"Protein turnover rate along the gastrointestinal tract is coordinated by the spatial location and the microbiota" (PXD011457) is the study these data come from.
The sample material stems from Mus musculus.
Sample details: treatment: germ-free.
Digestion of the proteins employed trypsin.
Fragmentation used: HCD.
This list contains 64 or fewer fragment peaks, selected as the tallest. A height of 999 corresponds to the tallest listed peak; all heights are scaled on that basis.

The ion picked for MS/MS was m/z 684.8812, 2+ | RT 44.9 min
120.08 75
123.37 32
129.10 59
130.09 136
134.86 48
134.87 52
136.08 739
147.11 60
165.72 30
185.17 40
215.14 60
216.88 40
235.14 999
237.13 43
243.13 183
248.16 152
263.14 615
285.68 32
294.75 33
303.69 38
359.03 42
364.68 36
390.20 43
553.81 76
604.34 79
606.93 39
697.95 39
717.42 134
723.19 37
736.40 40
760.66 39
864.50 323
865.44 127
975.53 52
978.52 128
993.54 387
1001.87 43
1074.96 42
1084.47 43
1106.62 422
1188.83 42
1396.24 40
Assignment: YVIEFIARETK
Estimated confidence: secure, 99%
Mods: none
Chemical formula: C64H101N15O18
Precursor error: +2.2 ppm
Bonds covered: 7 of 10
Neutral mass: 1367.748 Da
Stretches of unproven order: Y1-V2, A7-E9
Fragment matches: immonium F (120.08), y1-H2O (129.10), y1-NH3 (130.09), immonium Y (136.08), y1 (147.11), int. IE-CO (215.14), a2 (235.14), int. IE (243.13), y2 (248.16), b2 (263.14), int. IEF (390.20), y9 2+ (553.81), y5 (604.34), y6 (717.42), y7 (864.50), b8-NH3 (975.53), y8 (993.54), y9 (1106.62)